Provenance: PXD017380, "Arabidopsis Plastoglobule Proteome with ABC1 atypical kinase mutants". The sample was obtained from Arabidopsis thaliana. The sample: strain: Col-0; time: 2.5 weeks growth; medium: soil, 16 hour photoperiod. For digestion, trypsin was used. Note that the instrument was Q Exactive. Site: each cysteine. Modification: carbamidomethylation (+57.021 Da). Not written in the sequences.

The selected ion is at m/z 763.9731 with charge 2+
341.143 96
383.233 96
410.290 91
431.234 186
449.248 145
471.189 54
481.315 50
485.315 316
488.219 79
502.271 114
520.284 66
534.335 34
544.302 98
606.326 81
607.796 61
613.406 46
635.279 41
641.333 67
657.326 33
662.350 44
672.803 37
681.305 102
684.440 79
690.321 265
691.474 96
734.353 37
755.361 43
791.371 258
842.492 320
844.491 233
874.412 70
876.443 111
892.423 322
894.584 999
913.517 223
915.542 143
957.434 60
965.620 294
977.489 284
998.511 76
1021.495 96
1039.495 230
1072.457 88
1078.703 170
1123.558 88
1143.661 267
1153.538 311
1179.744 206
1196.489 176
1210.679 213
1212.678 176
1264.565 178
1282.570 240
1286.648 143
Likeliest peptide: YAITLAPIAKPLAGK
Assignment confidence: high
Formula: C73H123N17O18
Precursor error: +5.5 ppm
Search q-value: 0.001
Protein: H/ACA ribonucleoprotein complex subunit 2-like protein (At5g08180, Q9LEY9)
Protein's organism: Arabidopsis thaliana
Measured neutral mass: 1525.932 Da
Labelled peaks: [(485.315, "y5"), (613.406, "y6 +K"), (684.440, "y7 +A"), (894.584, "y9 +PI"), (965.620, "y10 +A"), (1078.703, "y11 +L"), (1179.744, "y12 +T"), (449.248, "b4"), (431.234, "b4-H2O"), (544.302, "b5-H2O"), (383.233, "internal TLAP")]
Probably co-isolated: FPENFTGCQDLAK, charge 2, m/z 763.85; its peaks: b4 488.219, y6 734.353, y7 791.371, y8 892.423, y9 1039.495, y10 1153.538